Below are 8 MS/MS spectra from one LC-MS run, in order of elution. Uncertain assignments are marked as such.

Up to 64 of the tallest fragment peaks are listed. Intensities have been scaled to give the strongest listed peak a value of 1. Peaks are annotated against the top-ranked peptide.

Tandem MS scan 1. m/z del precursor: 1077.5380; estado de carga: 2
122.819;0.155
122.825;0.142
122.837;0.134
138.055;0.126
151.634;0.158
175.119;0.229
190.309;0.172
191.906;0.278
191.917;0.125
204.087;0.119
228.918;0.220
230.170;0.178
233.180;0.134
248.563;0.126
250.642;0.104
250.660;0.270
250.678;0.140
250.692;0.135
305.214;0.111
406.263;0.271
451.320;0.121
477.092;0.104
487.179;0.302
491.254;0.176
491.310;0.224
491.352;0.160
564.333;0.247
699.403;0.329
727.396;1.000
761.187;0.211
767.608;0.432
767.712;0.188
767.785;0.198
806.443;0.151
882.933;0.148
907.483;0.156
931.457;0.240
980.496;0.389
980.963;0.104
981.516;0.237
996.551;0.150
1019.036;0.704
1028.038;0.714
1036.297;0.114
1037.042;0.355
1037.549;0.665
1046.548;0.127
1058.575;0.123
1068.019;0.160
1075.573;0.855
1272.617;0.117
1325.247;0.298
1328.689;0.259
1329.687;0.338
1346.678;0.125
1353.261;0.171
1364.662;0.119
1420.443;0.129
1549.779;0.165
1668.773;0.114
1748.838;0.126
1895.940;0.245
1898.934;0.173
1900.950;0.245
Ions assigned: 175.12 = y1 +R, 806.44 = y8, 907.48 = y9 +T, 1075.57 = y11 +PA, 406.26 = b1 +[TMTpro]-T, 564.33 = b3 +TG, 727.40 = b4 +Y, 1328.69 = y14-H3PO4, 980.50 = b7-H3PO4, 699.40 = a4, 1028.04 = parent-H3PO4²⁺, 1068.02 = parent-H2O²⁺, 305.21 = tag ion, 1329.69 = y14-H3PO4 13C
Candidate: [TMTpro]-TTGYPSS[Phospho]PATTTSGTALR picked at isotope +1 (confidence 0.75) or [TMTpro]-TTGYPS[Phospho]SPATTTSGTALR picked at isotope +1 (confidence 0.10)
Species: Mus musculus

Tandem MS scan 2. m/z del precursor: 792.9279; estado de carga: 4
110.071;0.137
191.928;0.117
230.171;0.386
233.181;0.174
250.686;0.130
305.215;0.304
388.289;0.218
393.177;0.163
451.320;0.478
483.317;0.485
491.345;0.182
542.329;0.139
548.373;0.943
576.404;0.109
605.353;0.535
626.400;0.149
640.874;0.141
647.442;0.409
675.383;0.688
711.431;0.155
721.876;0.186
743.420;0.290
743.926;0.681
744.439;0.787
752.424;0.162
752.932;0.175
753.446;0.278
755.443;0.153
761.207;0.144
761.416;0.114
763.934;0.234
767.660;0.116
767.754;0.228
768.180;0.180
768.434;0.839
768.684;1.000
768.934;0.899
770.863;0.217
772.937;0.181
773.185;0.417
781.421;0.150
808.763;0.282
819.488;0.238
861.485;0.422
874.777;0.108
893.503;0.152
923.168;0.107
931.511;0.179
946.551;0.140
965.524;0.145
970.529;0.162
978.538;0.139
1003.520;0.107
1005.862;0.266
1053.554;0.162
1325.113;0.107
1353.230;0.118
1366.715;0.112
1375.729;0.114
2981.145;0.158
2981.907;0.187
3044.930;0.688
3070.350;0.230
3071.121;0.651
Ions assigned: 451.32 = y1 +K[TMTpro], 548.37 = y2 +P, 647.44 = y3 +V, 819.49 = y5 +GD, 626.40 = y6²⁺ +K[TMTpro], 755.44 = y8²⁺ +EE, 861.49 = y10²⁺ +PN[Deamidated], 483.32 = b3²⁺ +[TMTpro]-K[TMTpro]LD, 605.35 = b5²⁺ +ED, 640.87 = b6²⁺ +A, 931.51 = y12-H3PO4²⁺, 1053.55 = y14-H3PO4²⁺, 675.38 = b7-H3PO4²⁺, 781.42 = b9-H3PO4²⁺, 768.43 = parent-H3PO4⁴⁺, 305.22 = tag ion, 768.68 = parent-H3PO4⁴⁺ 13C, 768.93 = parent-H3PO4⁴⁺ 13C2
Candidate: [TMTpro]-K[TMTpro]LDEDAS[Phospho]PN[Deamidated]EEK[TMTpro]GDVPK[TMTpro] (confidence 0.90)
Theoretical neutral mass: 3167.6745 Da; Precursor error: +2.5 ppm; Species: Mus musculus; Order taken from the database: K1-D3, E4-D5, P8-N9, G13-D14

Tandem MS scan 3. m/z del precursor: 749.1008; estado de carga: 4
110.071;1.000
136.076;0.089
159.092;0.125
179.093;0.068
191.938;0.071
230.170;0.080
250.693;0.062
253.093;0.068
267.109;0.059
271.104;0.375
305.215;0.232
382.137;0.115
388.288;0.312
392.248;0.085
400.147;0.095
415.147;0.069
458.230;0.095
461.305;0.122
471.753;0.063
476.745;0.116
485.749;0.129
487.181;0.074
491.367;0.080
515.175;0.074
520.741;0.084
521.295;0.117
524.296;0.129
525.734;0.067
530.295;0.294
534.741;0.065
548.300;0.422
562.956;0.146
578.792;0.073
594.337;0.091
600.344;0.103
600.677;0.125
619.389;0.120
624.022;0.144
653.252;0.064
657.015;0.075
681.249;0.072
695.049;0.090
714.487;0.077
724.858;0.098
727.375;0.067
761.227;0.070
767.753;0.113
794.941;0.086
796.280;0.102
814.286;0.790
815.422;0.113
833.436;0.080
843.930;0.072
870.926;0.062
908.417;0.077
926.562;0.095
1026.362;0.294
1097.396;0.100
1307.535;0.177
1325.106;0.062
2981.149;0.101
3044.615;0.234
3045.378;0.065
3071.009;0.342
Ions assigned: 271.10 = y2 +HD, 400.15 = y3 +E, 515.18 = y4 +D, 814.29 = y7 +PSD, 1026.36 = y9 +PD, 1097.40 = y10 +A, 1307.54 = y12 +PL, 392.25 = b1 +[TMTpro]-S, 534.74 = b7²⁺, 843.93 = b9²⁺ +WK[TMTpro], 562.96 = b9³⁺, 727.38 = b14³⁺, 253.09 = y2-H2O, 382.14 = y3-H2O, 796.28 = y7-H2O, 548.30 = b3-H3PO4, 833.44 = b6-H3PO4, 485.75 = b7-H3PO4²⁺, 525.73 = b7-H2O²⁺, 578.79 = b8-H3PO4²⁺, 794.94 = b9-H3PO4²⁺, 267.11 = EH internal, 415.15 = DPSD internal, 619.39 = WK[TMTpro] internal, 681.25 = PSDDEH internal, 714.49 = K[TMTpro]PLA internal, 110.07 = immonium H, 159.09 = immonium W, 305.22 = tag ion
Candidate: [TMTpro]-SSS[Phospho]PTSHWK[TMTpro]PLAPDPSDDEHD (confidence 0.70) or [TMTpro]-SS[Phospho]SPTSHWK[TMTpro]PLAPDPSDDEHD (confidence 0.20)
Species: Mus musculus

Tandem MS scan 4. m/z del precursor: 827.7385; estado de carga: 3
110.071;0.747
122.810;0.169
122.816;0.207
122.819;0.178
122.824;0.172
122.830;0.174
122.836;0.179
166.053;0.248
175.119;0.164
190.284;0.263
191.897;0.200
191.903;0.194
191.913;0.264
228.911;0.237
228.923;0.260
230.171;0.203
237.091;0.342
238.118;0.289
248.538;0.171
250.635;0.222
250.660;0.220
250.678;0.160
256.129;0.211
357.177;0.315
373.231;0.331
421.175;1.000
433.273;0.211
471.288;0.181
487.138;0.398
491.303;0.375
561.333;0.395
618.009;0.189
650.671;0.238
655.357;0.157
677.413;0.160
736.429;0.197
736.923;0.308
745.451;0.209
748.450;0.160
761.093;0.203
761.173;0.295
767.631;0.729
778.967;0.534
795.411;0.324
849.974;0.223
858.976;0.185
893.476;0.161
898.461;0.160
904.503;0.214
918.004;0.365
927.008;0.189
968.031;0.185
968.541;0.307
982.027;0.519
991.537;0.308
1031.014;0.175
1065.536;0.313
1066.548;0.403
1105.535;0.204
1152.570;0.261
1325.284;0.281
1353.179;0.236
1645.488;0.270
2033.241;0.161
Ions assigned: 166.05 = y1 +M[Oxidation], 237.09 = y2 +A, 421.18 = y4 +PS, 433.27 = b1 +[TMTpro]-Q, 561.33 = b2 +Q, 745.45 = b4 +IA, 898.46 = b13²⁺, 1031.01 = b15²⁺ +HQ, 357.18 = y4-CH4SO, 736.43 = b11-H3PO4²⁺, 918.00 = b14-H3PO4²⁺, 982.03 = b15-H3PO4²⁺, 238.12 = PSA-H2O internal, 256.13 = PSA internal, 110.07 = immonium H
Candidate: [TMTpro]-QQIAMS[Phospho]AIVRSPEHQPSAM[Oxidation] (confidence 0.90) or [TMTpro]-QQIAMSAIVRS[Phospho]PEHQPSAM[Oxidation] (confidence 0.10)
Theoretical neutral mass: 2480.1878 Da; Precursor error: +2.4 ppm; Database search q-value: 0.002; Species: Mus musculus; Order taken from the database: I3-A4, M5-E13, H14-Q15, P16-S17

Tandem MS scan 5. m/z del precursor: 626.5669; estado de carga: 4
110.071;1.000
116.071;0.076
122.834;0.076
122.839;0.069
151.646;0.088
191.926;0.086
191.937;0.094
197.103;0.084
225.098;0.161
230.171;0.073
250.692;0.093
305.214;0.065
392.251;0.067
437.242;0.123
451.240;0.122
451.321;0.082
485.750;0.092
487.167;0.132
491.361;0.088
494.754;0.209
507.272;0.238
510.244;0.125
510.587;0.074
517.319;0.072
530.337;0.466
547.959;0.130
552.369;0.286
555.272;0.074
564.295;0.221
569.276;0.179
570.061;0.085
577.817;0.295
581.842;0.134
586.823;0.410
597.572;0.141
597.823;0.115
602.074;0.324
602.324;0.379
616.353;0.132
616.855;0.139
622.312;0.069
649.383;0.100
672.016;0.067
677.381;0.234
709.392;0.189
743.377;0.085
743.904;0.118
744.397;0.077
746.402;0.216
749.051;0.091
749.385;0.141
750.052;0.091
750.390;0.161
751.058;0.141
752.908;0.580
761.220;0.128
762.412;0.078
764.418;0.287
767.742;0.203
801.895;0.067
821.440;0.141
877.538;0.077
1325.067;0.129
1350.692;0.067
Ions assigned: 451.32 = y1 +K[TMTpro], 552.37 = y2 +T, 877.54 = y5 +IPD, 517.32 = y6²⁺ +R, 581.84 = y7²⁺ +E, 801.90 = y10²⁺ +S[Phospho]WS, 392.25 = b1 +[TMTpro]-S, 507.27 = b2 +N[Deamidated], 564.30 = b3 +G, 677.38 = b4 +L, 764.42 = b5 +S, 451.24 = b6²⁺ +H, 649.38 = y3-H2O, 616.35 = y8-H2O²⁺, 616.86 = y8-NH3²⁺, 709.39 = y9-H2O²⁺, 752.91 = y10-H3PO4²⁺, 821.44 = y11-H3PO4²⁺, 746.40 = b5-H2O, 485.75 = b7-H3PO4²⁺, 602.07 = parent-H3PO4⁴⁺, 622.31 = parent-NH3⁴⁺, 197.10 = SH-CO internal, 225.10 = SH internal, 110.07 = immonium H, 305.21 = tag ion, 602.32 = parent-H3PO4⁴⁺ 13C
Candidate: [TMTpro]-SN[Deamidated]GLSHS[Phospho]WSERIPDTK[TMTpro] (confidence 0.85)
Theoretical neutral mass: 2502.2401 Da; Precursor error: -0.6 ppm; Species: Mus musculus; Order taken from the database: S7-S9, I12-D14

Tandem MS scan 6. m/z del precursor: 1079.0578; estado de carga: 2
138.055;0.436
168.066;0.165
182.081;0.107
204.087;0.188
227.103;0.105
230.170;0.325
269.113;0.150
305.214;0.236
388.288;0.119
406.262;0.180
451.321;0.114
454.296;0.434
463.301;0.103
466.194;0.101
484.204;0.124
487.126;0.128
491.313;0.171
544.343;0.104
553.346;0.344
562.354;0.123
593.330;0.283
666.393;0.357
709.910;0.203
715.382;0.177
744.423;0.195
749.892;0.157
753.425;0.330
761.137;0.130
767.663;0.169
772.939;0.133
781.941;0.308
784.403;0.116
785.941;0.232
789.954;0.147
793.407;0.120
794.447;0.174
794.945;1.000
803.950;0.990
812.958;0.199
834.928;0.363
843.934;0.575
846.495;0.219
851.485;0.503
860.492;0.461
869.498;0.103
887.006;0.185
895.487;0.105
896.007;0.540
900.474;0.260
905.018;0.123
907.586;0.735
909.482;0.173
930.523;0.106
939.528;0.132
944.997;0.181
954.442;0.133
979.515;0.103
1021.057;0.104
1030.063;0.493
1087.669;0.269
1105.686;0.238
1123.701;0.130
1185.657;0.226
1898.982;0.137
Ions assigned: 182.08 = y1 +Y, 269.11 = y2 +S, 954.44 = y9, 406.26 = b1 +[TMTpro]-T, 715.38 = b7²⁺, 909.48 = b11²⁺, 945.00 = b12²⁺ +A, 907.59 = b3-H3PO4, 1105.69 = b5-H3PO4, 1185.66 = b5-H2O, 666.39 = b7-H3PO4²⁺, 709.91 = b8-H3PO4²⁺, 749.89 = b8-H2O²⁺, 753.43 = b9-H3PO4²⁺, 793.41 = b9-H2O²⁺, 803.95 = b10-H3PO4²⁺, 843.93 = b10-H2O²⁺, 860.49 = b11-H3PO4²⁺, 900.47 = b11-H2O²⁺, 896.01 = b12-H3PO4²⁺, 939.53 = b13-H3PO4²⁺, 979.52 = b13-H2O²⁺, 1030.06 = parent-H3PO4²⁺, 227.10 = PE internal, 305.21 = tag ion
Candidate: [TMTpro]-TK[TMTpro]S[Phospho]PTPESSTIASY (confidence 0.95)
Theoretical neutral mass: 2156.0899 Da; Precursor error: +5.2 ppm; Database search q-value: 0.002; Species: Mus musculus; Order taken from the database: K2-T5, P6-E7, S8-I11

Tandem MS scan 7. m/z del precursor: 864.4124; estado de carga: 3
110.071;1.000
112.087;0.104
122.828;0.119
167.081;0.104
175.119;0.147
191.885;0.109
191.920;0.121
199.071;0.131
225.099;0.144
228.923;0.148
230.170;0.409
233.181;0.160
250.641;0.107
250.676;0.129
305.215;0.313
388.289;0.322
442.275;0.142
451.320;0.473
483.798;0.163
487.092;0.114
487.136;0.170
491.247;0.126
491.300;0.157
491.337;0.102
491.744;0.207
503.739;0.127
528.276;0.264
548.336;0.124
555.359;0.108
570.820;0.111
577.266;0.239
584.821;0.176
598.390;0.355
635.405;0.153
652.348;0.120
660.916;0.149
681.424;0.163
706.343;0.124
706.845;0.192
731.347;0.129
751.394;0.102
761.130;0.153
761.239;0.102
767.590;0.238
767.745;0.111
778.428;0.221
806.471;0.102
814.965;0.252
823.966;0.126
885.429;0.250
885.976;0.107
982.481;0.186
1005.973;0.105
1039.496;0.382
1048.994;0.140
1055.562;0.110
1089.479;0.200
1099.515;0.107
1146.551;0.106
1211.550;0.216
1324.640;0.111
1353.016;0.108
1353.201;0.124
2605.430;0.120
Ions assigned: 175.12 = y1 +R, 731.35 = y7, 885.43 = y9 +PG, 982.48 = y10 +P, 491.74 = y10²⁺, 1039.50 = y11 +G, 1211.55 = y13 +GD, 1324.64 = y14 +L, 442.28 = b1 +[TMTpro]-H, 555.36 = b2 +I, 1099.52 = b19²⁺, 503.74 = b6-H2O²⁺, 1055.56 = b7-H3PO4, 528.28 = b7-H3PO4²⁺, 584.82 = b8-H3PO4²⁺, 110.07 = immonium H, 112.09 = immonium R-NH3, 305.22 = tag ion
Candidate: [TMTpro]-HIS[Phospho]SSQELLGDGPPGPGSPMSR picked at isotope +1 (confidence 0.40) or [TMTpro]-HISS[Phospho]SQELLGDGPPGPGSPMSR picked at isotope +1 (confidence 0.35) or [TMTpro]-HISSS[Phospho]QELLGDGPPGPGSPMSR picked at isotope +1 (confidence 0.20)
Species: Mus musculus

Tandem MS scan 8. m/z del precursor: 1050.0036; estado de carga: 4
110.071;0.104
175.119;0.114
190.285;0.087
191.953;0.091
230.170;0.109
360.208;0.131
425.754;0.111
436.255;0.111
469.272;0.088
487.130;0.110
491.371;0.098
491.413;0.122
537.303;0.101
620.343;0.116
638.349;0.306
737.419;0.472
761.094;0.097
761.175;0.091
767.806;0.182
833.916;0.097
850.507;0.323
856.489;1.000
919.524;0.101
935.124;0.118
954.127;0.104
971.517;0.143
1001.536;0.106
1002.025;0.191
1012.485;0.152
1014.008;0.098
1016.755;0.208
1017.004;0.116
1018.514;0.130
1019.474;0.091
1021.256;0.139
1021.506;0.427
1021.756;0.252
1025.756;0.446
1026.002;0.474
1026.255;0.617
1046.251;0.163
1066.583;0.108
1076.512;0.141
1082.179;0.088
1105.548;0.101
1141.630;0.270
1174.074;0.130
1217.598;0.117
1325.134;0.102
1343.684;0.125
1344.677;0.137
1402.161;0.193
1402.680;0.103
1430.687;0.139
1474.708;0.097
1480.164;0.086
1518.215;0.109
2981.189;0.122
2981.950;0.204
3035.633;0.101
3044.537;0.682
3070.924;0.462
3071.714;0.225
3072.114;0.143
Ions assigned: 175.12 = y1 +R, 856.49 = y8, 971.52 = y9 +D, 1141.63 = y11 +GL, 1343.68 = y13 +SN[Deamidated], 436.26 = b1 +[TMTpro]-M, 537.30 = b2 +T, 638.35 = b3 +T, 737.42 = b4 +V, 850.51 = b5 +L, 1066.58 = b7 +SE, 1076.51 = b19²⁺, 620.34 = b3-H2O, 919.52 = b6-H2O, 110.07 = immonium H, 1344.68 = y13 13C
Candidate: [TMTpro]-MTTVLSESSGPSNASHSSSRES[Phospho]HLSN[Deamidated]GLDPVAETAIR (confidence 0.85)
Theoretical neutral mass: 4195.9654 Da; Precursor error: +4.7 ppm; Species: Mus musculus; Order taken from the database: S6-E7, S8-S19, R20-L24, S25-N26, G27-L28, P30-I36

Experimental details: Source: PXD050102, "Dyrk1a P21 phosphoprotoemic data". Origin (species): Mus musculus. Recorded for this sample: material: whole brain; time: postnatal day 21; extract: phosphopeptide immunoaffinity enrichment. The enzyme used for digestion was trypsin. Instrument and fragmentation method: Orbitrap Fusion, HCD.